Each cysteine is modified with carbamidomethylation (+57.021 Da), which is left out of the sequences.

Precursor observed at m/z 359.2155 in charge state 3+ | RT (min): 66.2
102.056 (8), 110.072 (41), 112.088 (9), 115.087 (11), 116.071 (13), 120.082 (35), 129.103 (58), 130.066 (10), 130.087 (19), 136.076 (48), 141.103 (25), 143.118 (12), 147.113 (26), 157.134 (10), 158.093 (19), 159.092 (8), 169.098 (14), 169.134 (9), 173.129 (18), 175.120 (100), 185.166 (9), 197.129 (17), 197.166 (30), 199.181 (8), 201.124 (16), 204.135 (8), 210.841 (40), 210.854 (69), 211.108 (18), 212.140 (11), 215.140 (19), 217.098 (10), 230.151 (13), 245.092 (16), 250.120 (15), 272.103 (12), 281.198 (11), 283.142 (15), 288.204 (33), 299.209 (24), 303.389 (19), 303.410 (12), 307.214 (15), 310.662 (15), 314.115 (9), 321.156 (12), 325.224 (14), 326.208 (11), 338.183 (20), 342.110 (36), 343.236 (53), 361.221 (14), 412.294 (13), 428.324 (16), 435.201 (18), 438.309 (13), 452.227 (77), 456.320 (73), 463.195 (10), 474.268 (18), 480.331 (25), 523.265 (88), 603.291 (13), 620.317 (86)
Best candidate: KTIIPANYR
Chance of being right: 0.99
Modifications: none
Molecular formula: C49H82N14O13
Monoisotopic mass: 1074.6186 Da
Backbone bonds with an ion: 8 of 8
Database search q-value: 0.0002
Protein: Large ribosomal subunit protein bL19m (mRpL19, Q9VHN6)
Position in protein: 55-63
Organism: Drosophila melanogaster
Precursor neutral mass: 1074.625 Da
Order taken from the database: none
Fragment ions: 175.120 is y1, 338.183 is y2, 452.227 is y3, 523.265 is y4, 620.317 is y5, 310.662 is y5^2, 474.268 is y8^2, 230.151 is b2, 343.236 is b3, 456.320 is b4, 158.093 is y1-NH3, 321.156 is y2-NH3, 435.201 is y3-NH3, 603.291 is y5-NH3, 212.140 is b2-H2O, 325.224 is b3-H2O, 326.208 is b3-NH3, 438.309 is b4-H2O, 361.221 is b7-NH3^2, 428.324 is a4, 141.103 is internal-PA-CO, 169.098 is internal-PA, 197.129 is internal-TI-H2O, 215.140 is internal-TI, 283.142 is internal-PAN, 112.088 is imm R-NH3, 136.076 is imm Y

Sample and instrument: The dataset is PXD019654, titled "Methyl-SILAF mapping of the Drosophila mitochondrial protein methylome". The sample comes from Drosophila melanogaster. Proteins were subjected to digestion with trypsin. Fragmentation | HCD.